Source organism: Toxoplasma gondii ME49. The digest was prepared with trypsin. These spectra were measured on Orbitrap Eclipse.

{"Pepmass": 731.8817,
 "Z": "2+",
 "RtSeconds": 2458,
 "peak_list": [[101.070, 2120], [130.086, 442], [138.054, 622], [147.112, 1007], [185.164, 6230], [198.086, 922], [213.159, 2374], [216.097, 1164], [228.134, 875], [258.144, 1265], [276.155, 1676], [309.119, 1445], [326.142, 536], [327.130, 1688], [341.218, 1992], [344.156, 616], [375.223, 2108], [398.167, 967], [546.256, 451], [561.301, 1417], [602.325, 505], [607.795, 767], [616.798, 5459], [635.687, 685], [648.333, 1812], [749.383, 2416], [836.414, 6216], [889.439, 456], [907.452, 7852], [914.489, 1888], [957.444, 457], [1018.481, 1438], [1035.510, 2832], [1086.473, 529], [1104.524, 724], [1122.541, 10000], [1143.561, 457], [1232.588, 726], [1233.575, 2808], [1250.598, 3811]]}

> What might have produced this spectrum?
LVQSQASTSWVEK
Probability: 99%

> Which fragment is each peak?
101.07 -> imm(Q) | 130.09 -> y1-NH3 | 147.11 -> y1 | 185.16 -> a2 | 198.09 -> int(QS-H2O) | 213.16 -> b2 | 216.10 -> int(QS) | 228.13 -> int(VQ) | 258.14 -> y2-H2O | 276.16 -> y2 | 341.22 -> b3 | 344.16 -> int(QSQ) | 375.22 -> y3 | 561.30 -> y4 | 616.80 -> y11-H2O++ | 648.33 -> y5 | 749.38 -> y6 | 836.41 -> y7 | 889.44 -> y8-H2O | 907.45 -> y8 | 1018.48 -> y9-NH3 | 1035.51 -> y9 | 1104.52 -> y10-H2O | 1122.54 -> y10 | 1232.59 -> y11-H2O | 1233.58 -> y11-NH3 | 1250.60 -> y11